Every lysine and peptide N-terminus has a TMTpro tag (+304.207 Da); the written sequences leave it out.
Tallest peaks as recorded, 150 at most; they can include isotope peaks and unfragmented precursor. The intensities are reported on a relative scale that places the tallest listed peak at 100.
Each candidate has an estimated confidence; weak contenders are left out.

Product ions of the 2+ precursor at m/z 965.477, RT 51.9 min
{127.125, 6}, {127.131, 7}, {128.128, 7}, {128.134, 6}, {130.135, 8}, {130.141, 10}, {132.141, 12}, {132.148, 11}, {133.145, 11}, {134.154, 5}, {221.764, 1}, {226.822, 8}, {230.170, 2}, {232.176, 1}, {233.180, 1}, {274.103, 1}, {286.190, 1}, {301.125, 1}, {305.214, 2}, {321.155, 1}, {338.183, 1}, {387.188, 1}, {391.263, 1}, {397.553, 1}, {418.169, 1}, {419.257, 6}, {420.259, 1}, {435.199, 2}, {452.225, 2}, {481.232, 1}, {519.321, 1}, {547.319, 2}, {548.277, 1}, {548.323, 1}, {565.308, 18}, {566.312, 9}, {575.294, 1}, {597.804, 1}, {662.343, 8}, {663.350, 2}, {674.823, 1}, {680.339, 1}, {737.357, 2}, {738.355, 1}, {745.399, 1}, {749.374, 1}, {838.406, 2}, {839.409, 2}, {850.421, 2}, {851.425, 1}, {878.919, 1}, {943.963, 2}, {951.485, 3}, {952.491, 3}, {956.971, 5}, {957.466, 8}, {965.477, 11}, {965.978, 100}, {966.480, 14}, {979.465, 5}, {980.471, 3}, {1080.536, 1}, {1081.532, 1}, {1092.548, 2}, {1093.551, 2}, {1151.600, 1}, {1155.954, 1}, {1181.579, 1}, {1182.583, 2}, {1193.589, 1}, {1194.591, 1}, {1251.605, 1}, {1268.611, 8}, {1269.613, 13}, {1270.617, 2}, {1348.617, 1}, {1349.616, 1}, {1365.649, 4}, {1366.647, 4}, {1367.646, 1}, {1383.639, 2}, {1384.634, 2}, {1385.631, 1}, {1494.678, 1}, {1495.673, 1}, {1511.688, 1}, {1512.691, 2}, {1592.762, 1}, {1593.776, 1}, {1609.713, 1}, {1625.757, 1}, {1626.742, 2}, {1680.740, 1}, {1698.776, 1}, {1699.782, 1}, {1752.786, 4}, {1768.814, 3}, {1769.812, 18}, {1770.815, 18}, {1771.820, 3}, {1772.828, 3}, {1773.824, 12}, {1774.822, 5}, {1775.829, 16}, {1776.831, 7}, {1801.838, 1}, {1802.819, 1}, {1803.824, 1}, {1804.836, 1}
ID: NQDSTELTGDINYR - 0.99
Modifications: only the fixed ones
Theoretical neutral mass: 1928.9400 Da
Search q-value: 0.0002
Taxon: Bdellovibrio bacteriovorus
Measured neutral mass: 1928.939 Da
Residues the ladder does not order: Y13-R14
Ion assignments:
338.183: y2
452.225: y3
565.308: y4
680.339: y5
737.357: y6
838.406: y7
951.485: y8
1080.536: y9
1181.579: y10
1268.611: y11
1383.639: y12
1511.688: y13
419.257: b1
547.319: b2
662.343: b3
749.374: b4
850.421: b5
979.465: b6
1092.548: b7
1193.589: b8
1365.649: b10
1592.762: b12
321.155: y2-NH3
435.199: y3-NH3
548.277: y4-NH3
1494.678: y13-NH3
1348.617: b10-NH3
391.263: a1
519.321: a2
956.971: precursor-NH3++
965.477: precursor++
274.103: int(TGD)
387.188: int(LTGD)
305.214: whole tag
127.125: reporter ion
127.131: reporter ion
128.128: reporter ion
128.134: reporter ion
130.135: reporter ion
130.141: reporter ion
132.141: reporter ion
132.148: reporter ion
133.145: reporter ion
134.154: reporter ion
420.259: b1 13C
548.323: b2 13C
566.312: y4 13C
663.350: b3 13C
738.355: y6 13C
839.409: y7 13C
851.425: b5 13C
952.491: y8 13C
957.466: precursor-NH3++ 13C
980.471: b6 13C
1093.551: b7 13C
1194.591: b8 13C
1349.616: b10-NH3 13C
1366.647: b10 13C
1367.646: b10 13C2
1384.634: y12 13C
1385.631: y12 13C2
1495.673: y13-NH3 13C
1593.776: b12 13C

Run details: The sample originates from Bdellovibrio bacteriovorus HD100. Sample details: strain: HD100 and K-12 MG1655; material: cell pellet; genotype: wild type; medium: Ca/HEPES buffer. Proteins were digested with trypsin. Instrument used: Orbitrap Fusion Lumos.